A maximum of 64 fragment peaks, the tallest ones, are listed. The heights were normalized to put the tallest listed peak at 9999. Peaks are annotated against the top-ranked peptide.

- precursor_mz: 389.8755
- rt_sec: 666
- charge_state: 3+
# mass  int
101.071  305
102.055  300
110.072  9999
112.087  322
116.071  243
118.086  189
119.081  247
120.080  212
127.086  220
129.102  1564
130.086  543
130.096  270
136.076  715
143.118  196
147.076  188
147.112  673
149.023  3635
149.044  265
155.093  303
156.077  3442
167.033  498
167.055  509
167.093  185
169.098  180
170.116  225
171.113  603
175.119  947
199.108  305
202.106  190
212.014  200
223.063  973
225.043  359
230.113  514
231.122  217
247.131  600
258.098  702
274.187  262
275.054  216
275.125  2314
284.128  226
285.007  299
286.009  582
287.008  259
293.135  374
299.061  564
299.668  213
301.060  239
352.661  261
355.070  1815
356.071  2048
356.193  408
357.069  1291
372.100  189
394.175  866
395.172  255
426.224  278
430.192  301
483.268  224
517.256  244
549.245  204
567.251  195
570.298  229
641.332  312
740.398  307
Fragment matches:
imm Q: 101.071
imm H: 110.072
y1-H2O: 129.102
y1-NH3: 130.086
y1: 147.112
a2: 171.113
b2: 199.108
y10+++: 356.193
y8-NH3++: 426.224
y4: 483.268
y5: 570.298
y6: 641.332
y7: 740.398
Leading candidate: TPTQVASHAQK
Certainty: 0.99
PTMs: none
Elemental formula: C49H82N16O17
Calculated mass: 1166.6044 Da
Mass error: +0.2 ppm
Backbone bonds with an ion: 7 of 10
Order not fixed by the main ion series: T3-Q4, H8-Q10

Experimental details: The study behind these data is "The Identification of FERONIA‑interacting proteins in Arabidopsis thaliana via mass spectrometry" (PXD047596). Sample: Arabidopsis thaliana. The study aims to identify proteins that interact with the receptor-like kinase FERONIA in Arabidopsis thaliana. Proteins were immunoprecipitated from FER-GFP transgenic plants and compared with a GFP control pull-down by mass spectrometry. Digestion: trypsin. Recorded with HCD fragmentation (instrument: Q Exactive HF-X).